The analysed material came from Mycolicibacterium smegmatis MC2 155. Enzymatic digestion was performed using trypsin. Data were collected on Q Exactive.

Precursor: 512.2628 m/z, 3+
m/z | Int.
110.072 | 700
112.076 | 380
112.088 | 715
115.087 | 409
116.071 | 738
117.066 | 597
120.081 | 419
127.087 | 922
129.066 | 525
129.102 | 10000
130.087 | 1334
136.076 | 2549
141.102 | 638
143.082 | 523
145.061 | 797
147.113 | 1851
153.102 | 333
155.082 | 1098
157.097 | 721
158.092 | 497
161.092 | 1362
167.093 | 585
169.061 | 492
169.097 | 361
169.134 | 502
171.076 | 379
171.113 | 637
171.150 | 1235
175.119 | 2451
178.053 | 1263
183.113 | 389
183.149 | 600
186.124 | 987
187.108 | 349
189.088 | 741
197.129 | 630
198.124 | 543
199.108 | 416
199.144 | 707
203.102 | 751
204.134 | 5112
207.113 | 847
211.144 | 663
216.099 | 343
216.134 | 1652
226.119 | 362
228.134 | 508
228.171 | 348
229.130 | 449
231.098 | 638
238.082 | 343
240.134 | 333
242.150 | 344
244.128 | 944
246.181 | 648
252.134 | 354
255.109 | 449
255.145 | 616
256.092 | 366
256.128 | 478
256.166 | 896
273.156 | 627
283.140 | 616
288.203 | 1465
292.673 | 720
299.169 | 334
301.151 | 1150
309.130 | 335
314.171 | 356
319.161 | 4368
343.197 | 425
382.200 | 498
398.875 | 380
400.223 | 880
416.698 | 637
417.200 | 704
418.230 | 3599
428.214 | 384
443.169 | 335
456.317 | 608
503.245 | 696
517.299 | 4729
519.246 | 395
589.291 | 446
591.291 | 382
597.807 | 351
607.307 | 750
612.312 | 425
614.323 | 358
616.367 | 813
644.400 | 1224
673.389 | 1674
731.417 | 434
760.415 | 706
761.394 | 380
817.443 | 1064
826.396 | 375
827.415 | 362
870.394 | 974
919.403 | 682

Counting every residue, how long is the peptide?
16 amino acid residues.

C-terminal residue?
It is lysine (K).

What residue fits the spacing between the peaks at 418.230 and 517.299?
The peaks are 99.069 apart, matching valine (V) with residue mass 99.068.

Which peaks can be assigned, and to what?
129.102	y1-H2O
130.087	y1-NH3
147.113	y1
186.124	y2-H2O
187.108	y2-NH3
198.124	b2-H2O
199.108	b2-NH3
204.134	y2
216.134	b2
226.119	internal-SGV-H2O
244.128	internal-SGV
256.166	internal-GVV
299.169	b3-H2O
301.151	y3-H2O
314.171	internal-VVD
319.161	y3
343.197	internal-SGVV
400.223	y4-H2O
418.230	y4
428.214	b4-H2O
503.245	b5
517.299	y5
616.367	y6
673.389	y7
760.415	y8
817.443	y9

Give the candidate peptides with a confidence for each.
SKTEGSQGSGVVVDGK [0.99]

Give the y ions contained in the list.
y1, y2, y3, y4, y5, y6, y7, y8 and y9.